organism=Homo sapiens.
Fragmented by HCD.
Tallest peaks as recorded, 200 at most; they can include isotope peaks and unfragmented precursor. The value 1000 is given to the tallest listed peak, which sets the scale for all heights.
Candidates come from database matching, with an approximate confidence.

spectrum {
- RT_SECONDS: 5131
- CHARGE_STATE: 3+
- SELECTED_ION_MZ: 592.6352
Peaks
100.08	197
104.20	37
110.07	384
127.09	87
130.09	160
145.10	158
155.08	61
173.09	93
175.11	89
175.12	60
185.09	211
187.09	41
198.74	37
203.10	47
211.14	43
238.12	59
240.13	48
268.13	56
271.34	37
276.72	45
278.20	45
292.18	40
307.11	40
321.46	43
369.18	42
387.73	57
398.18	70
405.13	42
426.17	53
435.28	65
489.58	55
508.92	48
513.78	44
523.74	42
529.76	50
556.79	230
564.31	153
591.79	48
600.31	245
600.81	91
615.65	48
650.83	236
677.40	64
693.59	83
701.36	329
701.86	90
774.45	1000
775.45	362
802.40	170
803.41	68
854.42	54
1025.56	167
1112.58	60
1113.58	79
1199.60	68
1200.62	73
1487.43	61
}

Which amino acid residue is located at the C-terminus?
Arginine [R].

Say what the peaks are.
175.12: y_1, 435.28: y_3, 564.31: y_4, 677.40: y_5, 774.45: y_6, 387.73: y_6 2+, 1025.56: y_9, 1112.58: y_10, 556.79: y_10 2+, 1199.60: y_11, 600.31: y_11 2+, 650.83: y_12 2+, 701.36: y_13 2+, 802.40: y_15 2+, 173.09: b_2, 155.08: b_2-H2O, 145.10: a_2, 175.11: int TT-CO, 185.09: int TT-H2O, 203.10: int TT, 211.14: int PL, 110.07: immonium H, 600.81: y_11 2+ M+1, 701.86: y_13 2+ M+1, 775.45: y_6 M+1, 1113.58: y_10 M+1

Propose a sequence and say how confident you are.
ATTTTTSSGGHPLEFLR, 0.99

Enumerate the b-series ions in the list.
b2.